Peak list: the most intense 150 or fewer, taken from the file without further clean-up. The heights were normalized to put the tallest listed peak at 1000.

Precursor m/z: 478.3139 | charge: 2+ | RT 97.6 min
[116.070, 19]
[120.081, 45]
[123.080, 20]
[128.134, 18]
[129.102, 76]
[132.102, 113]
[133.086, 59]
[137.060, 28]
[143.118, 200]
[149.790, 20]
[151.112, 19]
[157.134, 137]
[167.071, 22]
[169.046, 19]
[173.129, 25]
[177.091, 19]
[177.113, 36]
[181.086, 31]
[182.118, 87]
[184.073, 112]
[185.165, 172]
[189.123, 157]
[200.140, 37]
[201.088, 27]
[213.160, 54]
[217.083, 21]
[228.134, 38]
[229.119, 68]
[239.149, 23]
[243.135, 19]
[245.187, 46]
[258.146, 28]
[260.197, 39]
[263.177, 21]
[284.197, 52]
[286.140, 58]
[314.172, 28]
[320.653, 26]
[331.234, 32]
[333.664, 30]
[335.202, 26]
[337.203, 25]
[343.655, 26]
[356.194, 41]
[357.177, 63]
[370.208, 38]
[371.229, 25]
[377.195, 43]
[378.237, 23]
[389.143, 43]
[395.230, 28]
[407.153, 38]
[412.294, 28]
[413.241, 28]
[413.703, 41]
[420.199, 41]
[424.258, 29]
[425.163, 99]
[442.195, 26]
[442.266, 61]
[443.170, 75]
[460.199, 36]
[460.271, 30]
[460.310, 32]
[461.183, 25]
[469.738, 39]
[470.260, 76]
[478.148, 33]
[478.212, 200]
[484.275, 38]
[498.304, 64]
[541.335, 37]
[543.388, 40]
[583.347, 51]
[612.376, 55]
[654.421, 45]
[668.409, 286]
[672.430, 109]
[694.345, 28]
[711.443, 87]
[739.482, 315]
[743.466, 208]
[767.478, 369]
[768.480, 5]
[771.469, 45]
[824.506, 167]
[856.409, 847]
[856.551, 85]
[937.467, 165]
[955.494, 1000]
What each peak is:
ion	m/z
y1	132.102
y2	260.197
y3	331.234
y5	543.388
y6	672.430
y7	743.466
y8	856.551
b2	213.160
b3	284.197
b4	413.241
y4-H2O	412.294
y6-H2O	654.421
b4-H2O	395.230
a2	185.165
Peptide: VLAELVAKL
Assignment confidence: 80%
Other possibilities: VLAKEIGLL (10%)
The evidence is split between these peptides.
Neutral mass: 954.613 Da

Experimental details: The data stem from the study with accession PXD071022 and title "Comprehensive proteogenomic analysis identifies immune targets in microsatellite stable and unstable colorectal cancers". Sample organism: Homo sapiens. Experimental condition: material: primary tumor tissue (rectum); clinical group: rectum adenocarcinoma; extract: HLA class I peptides (W6/32 immunoprecipitation). The spectra come from peptides that were not subjected to protease digestion. The instrument was Orbitrap Ascend.